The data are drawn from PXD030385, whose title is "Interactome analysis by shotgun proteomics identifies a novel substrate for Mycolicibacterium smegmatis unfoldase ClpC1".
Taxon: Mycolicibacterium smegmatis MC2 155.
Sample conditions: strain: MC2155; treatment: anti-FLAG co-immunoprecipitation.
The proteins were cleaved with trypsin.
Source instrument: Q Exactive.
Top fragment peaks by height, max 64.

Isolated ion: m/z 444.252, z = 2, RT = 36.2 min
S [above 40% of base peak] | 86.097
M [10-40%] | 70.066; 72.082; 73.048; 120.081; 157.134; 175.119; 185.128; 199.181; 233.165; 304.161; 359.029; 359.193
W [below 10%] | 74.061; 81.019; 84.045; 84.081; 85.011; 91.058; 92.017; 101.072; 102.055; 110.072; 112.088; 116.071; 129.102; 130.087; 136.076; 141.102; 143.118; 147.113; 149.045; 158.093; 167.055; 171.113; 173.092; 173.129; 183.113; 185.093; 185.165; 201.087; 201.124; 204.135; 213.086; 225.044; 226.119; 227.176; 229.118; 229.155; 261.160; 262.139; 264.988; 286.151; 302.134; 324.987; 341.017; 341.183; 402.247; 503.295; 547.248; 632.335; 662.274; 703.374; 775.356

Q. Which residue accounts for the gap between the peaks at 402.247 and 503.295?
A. The gap is 101.048, which matches threonine (T), residue mass 101.048.

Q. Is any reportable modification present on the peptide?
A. No, there is none to report.

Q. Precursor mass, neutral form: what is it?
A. The value is 886.489 Da, the product of (m/z − 1.00728) and 2.

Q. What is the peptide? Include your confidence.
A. ALAETVQR
ID confidence: 0.99

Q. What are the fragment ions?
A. 72.082 immonium V | 74.061 immonium T | 84.045 immonium E-H2O | 86.097 immonium L/I | 101.072 immonium Q | 102.055 immonium E | 112.088 immonium R-NH3 | 157.134 a2 | 158.093 y1-NH3 | 173.092 AE-CO internal | 173.129 TV-CO internal | 175.119 y1 | 183.113 TV-H2O internal | 185.128 b2 | 201.087 AE internal | 201.124 TV internal | 286.151 y2-NH3 | 302.134 AET internal | 402.247 y3 | 503.295 y4 | 632.335 y5 | 703.374 y6

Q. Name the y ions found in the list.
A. y1, y3, y4, y5 and y6.

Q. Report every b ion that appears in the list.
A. b2.